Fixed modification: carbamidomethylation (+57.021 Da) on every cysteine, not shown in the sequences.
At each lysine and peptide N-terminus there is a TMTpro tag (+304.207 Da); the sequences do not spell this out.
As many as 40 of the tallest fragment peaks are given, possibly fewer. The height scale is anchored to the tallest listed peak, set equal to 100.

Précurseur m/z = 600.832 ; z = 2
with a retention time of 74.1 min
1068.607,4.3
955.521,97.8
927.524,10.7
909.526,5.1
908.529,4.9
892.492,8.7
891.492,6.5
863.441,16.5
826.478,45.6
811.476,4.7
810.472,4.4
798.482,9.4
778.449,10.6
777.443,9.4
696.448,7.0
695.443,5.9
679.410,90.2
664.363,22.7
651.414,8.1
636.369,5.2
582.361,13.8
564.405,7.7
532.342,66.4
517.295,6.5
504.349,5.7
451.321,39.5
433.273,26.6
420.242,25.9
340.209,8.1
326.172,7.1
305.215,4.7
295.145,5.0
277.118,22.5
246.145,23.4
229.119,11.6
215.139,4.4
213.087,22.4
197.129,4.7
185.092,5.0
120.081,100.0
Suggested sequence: QVFFELN
Match confidence: confident, 99%
Mods: only the fixed ones
Molecular formula: C51[13C]7H86N10[15N]2O15
Matched intensity: 67%
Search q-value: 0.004
Neutral mass: 1199.649 Da
Specificity: one end was not made by the enzyme
Order not shown by the fragments: none
Fragment matches: imm. F at 120.081, y2-NH3 at 229.119, y2 at 246.145, internal-FE at 277.118, internal-FF at 295.145, tag ion at 305.215, b1 at 433.273, a2 at 504.349, b2 at 532.342, a3 at 651.414, b3 at 679.410, a4 at 798.482, b4 at 826.478, a5 at 927.524, b5 at 955.521, b6 at 1068.607

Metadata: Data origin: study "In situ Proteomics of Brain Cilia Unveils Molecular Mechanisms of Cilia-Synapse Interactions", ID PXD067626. Sample species: Mus musculus. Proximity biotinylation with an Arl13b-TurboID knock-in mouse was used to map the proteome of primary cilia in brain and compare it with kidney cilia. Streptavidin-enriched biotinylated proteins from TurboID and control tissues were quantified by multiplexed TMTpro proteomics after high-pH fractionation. Experimental condition: extract: streptavidin-enriched biotinylated proteins; fraction: fraction 7. The protease here was trypsin. Fragmented using HCD.